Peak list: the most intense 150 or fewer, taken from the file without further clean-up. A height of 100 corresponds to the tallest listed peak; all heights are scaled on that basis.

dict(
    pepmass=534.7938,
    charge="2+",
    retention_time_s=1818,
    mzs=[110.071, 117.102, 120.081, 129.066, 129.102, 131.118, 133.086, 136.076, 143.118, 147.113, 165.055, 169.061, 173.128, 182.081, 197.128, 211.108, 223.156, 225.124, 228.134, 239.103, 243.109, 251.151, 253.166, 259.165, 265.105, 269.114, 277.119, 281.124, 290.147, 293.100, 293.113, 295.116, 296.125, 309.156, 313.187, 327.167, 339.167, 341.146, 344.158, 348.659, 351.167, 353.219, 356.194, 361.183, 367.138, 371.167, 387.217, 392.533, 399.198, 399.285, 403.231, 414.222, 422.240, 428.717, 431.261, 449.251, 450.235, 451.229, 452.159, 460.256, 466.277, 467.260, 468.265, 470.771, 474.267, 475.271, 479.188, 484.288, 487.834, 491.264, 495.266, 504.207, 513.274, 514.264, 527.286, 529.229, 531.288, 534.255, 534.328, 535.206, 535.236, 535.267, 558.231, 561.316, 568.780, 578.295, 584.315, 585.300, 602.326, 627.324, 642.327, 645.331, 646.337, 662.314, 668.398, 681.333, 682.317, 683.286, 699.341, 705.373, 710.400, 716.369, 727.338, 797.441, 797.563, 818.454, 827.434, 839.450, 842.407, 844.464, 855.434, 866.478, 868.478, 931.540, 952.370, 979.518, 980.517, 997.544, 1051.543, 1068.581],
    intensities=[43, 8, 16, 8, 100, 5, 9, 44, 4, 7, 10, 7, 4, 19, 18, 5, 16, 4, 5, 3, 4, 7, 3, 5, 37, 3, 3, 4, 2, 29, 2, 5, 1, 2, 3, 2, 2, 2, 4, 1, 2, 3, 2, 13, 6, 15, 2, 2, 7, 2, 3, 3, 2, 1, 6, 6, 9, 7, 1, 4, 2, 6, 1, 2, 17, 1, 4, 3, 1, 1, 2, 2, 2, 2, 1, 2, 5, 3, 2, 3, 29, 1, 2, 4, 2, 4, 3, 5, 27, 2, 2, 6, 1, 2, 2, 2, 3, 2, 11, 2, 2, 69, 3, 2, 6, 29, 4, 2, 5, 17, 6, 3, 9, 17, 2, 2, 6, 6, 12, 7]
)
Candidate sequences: {"[Gln->pyro-Glu]-QLKNQIRDA": "99%"}
Mods: cyclisation to pyroglutamate on the N-terminus | Calculated mass: 1067.5724 Da | Error: +0.6 ppm | Bond coverage: 5 of 8 | From protein: Guanine nucleotide-binding protein G(I)/G(S)/G(T) subunit beta-1 (GNB1, P62873) | Protein positions: 13-21 | Taxon: Homo sapiens
Peak annotations: a2 = 197.128; b2 = 225.124; y3-NH3 = 344.158; b3 = 353.219; int NQI = 356.194; y3 = 361.183; y7-NH3++ = 414.222; b4-H2O = 449.251; b4-NH3 = 450.235; b4 = 467.260; b4 isotope = 468.265; y4 = 474.267; y4 isotope = 475.271; int LKNQ = 484.288; b5-NH3 = 578.295; y5-H2O = 584.315; y5-NH3 = 585.300; y5 = 602.326; y6-NH3 = 699.341; y6 = 716.369; y7-NH3 = 827.434; y7 = 844.464; prec = 1068.581

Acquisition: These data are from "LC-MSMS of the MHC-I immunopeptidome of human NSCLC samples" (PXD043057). The analysed material came from Homo sapiens. Frozen tumor tissue homogenized in CHAPS lysis buffer; MHC I complexes immunoprecipitated with W6/32 antibody beads, acid-eluted, peptides desalted on C18 stage tips; label-free nanoLC-MS/MS (C18, positive mode) on Q Exactive HF or Orbitrap Exploris 480. Sample conditions: material: lung tumor tissue; clinical group: non-small cell lung carcinoma; extract: MHC class I immunoprecipitation (W6/32), eluted peptides. The peptides were measured without protease digestion.